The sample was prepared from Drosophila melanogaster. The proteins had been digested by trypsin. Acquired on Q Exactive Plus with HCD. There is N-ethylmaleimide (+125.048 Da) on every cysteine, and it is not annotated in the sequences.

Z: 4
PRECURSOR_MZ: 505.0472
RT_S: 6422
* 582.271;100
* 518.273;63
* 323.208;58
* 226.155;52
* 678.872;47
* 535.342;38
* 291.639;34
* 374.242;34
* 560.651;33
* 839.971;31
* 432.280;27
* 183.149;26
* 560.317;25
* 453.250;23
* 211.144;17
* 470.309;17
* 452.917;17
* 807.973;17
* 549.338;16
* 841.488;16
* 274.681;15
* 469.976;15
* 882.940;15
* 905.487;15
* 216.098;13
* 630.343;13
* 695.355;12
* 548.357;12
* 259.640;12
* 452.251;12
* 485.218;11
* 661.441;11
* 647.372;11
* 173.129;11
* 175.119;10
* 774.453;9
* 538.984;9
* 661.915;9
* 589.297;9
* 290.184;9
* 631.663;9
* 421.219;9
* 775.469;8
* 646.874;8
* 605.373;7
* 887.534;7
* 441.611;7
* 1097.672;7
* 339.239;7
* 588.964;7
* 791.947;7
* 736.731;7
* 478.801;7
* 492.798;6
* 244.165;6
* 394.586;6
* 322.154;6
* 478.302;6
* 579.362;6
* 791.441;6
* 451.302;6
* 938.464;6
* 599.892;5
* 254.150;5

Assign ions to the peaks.
175.119 y1 +R; 322.154 y2 +M[Oxidation]; 485.218 y3 +Y; 582.271 y4 +P; 291.639 y4++; 695.355 y5 +L; 905.487 y7 +PI; 453.250 y7++; 630.343 y10++ +PEK; 678.872 y11++ +P; 452.917 y11+++; 791.441 y13++ +PK; 839.971 y14++ +P; 560.317 y14+++; 211.144 b2 +LP; 339.239 b3 +K; 661.441 b6 +PPK; 492.798 b9++ +PPE; 605.373 b11++ +KP; 661.915 b12++ +I; 441.611 b12+++; 421.219 y3-CH4SO; 518.273 y4-CH4SO; 259.640 y4-CH4SO++; 646.874 y11-CH4SO++; 807.973 y14-CH4SO++; 183.149 a2; 226.155 int(PK); 323.208 int(PKP); 451.302 int(KPPK); 452.251 int(KPPE); 548.357 int(PKPPK); 560.651 y14+++ iso1; 647.372 y11-CH4SO++ iso1; 791.947 y13++ iso1

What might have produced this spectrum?
LPKPPKPPEKPILPYM[Oxidation]R [high, 99%]

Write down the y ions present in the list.
y1, y2, y3, y4, y5, y7, y10, y11, y13 and y14.